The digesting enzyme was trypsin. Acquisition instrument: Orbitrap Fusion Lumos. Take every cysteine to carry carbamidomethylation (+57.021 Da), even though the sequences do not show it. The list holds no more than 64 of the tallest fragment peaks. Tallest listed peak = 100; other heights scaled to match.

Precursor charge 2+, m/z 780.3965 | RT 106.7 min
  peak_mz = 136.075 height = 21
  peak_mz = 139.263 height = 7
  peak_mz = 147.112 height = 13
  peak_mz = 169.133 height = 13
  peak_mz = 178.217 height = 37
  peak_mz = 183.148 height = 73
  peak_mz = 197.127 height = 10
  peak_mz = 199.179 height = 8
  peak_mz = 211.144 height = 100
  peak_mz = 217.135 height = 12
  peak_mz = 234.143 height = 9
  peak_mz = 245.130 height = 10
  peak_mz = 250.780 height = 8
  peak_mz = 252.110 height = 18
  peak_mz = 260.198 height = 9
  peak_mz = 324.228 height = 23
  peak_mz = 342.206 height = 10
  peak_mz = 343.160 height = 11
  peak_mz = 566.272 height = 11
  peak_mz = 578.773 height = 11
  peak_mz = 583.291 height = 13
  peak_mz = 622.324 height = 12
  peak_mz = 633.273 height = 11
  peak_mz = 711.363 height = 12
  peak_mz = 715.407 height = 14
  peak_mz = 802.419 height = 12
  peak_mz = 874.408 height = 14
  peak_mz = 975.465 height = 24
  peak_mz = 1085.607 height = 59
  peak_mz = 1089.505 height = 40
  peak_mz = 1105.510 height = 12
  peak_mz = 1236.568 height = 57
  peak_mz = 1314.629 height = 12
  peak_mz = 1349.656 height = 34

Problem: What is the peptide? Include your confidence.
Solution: PLIFNTYQCYLK (0.99)

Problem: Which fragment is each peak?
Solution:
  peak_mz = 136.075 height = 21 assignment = Y immonium
  peak_mz = 139.263 height = 7 assignment = none
  peak_mz = 147.112 height = 13 assignment = y1
  peak_mz = 169.133 height = 13 assignment = none
  peak_mz = 178.217 height = 37 assignment = none
  peak_mz = 183.148 height = 73 assignment = a2
  peak_mz = 197.127 height = 10 assignment = none
  peak_mz = 199.179 height = 8 assignment = none
  peak_mz = 211.144 height = 100 assignment = b2
  peak_mz = 217.135 height = 12 assignment = none
  peak_mz = 234.143 height = 9 assignment = none
  peak_mz = 245.130 height = 10 assignment = none
  peak_mz = 250.780 height = 8 assignment = none
  peak_mz = 252.110 height = 18 assignment = none
  peak_mz = 260.198 height = 9 assignment = y2
  peak_mz = 324.228 height = 23 assignment = b3
  peak_mz = 342.206 height = 10 assignment = none
  peak_mz = 343.160 height = 11 assignment = none
  peak_mz = 566.272 height = 11 assignment = y4-NH3
  peak_mz = 578.773 height = 11 assignment = none
  peak_mz = 583.291 height = 13 assignment = y4
  peak_mz = 622.324 height = 12 assignment = none
  peak_mz = 633.273 height = 11 assignment = none
  peak_mz = 711.363 height = 12 assignment = none
  peak_mz = 715.407 height = 14 assignment = none
  peak_mz = 802.419 height = 12 assignment = none
  peak_mz = 874.408 height = 14 assignment = y6
  peak_mz = 975.465 height = 24 assignment = y7
  peak_mz = 1085.607 height = 59 assignment = none
  peak_mz = 1089.505 height = 40 assignment = y8
  peak_mz = 1105.510 height = 12 assignment = none
  peak_mz = 1236.568 height = 57 assignment = y9
  peak_mz = 1314.629 height = 12 assignment = none
  peak_mz = 1349.656 height = 34 assignment = y10

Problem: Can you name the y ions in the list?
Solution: y1, y2, y4, y6, y7, y8, y9 and y10.

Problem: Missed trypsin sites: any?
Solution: No.

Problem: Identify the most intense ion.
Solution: The peak at m/z 211.144 is the ion b2, which here means the first 2 residues (PL), charge 1+.

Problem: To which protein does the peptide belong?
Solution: Proline dehydrogenase 1, mitochondrial (PRODH, O43272), residues 406 to 417.